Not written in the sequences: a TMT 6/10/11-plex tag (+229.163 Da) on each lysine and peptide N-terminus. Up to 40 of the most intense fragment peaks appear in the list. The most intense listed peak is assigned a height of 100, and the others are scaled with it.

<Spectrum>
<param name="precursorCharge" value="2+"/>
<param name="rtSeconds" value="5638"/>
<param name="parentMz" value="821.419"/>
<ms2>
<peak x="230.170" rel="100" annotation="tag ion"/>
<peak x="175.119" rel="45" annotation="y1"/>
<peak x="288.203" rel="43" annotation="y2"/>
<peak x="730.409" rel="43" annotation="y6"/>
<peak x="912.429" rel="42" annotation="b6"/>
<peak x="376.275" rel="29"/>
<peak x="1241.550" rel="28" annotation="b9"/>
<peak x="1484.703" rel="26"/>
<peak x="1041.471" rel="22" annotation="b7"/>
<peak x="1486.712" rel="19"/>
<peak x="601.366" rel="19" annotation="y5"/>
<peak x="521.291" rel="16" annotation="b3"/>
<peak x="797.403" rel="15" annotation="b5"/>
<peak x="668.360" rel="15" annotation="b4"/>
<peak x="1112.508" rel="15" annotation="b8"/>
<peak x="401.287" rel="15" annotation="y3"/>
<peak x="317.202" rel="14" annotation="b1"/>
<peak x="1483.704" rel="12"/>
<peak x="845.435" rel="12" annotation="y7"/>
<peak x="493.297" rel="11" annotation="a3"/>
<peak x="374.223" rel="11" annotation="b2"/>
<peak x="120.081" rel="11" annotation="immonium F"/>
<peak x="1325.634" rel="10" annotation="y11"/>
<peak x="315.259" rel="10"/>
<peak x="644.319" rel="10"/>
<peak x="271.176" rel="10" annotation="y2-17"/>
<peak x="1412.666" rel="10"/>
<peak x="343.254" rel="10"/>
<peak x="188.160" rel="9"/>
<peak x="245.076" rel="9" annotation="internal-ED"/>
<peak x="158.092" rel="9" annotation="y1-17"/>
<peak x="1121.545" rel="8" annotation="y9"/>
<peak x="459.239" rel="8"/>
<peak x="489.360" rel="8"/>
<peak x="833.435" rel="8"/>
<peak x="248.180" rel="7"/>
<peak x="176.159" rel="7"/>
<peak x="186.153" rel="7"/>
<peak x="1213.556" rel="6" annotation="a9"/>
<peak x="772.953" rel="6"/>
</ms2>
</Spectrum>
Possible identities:
  SGFFEDEAELLR, 99%
Mods: only the fixed ones
Formula: C71[13C]4H113N16[15N]O24
Explained intensity: 74%
Cleavages seen: 11 of 11
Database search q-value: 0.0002
Protein match: Aspartyl beta-hydroxylase, isoform L (Asph, A0A0B4KFS5)
Protein positions: 841-852
Species: Drosophila melanogaster
Order not fixed by the main ion series: none

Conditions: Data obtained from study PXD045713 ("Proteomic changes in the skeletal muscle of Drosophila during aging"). The sample comes from Drosophila melanogaster. Sample conditions: run type: fraction series; strain: w1118; material: thorax (skeletal muscle), male; mixed conditions: age 1 week and 8 weeks; fraction: 10. The proteins underwent trypsin digestion. Spectra were recorded on Orbitrap Fusion using HCD fragmentation.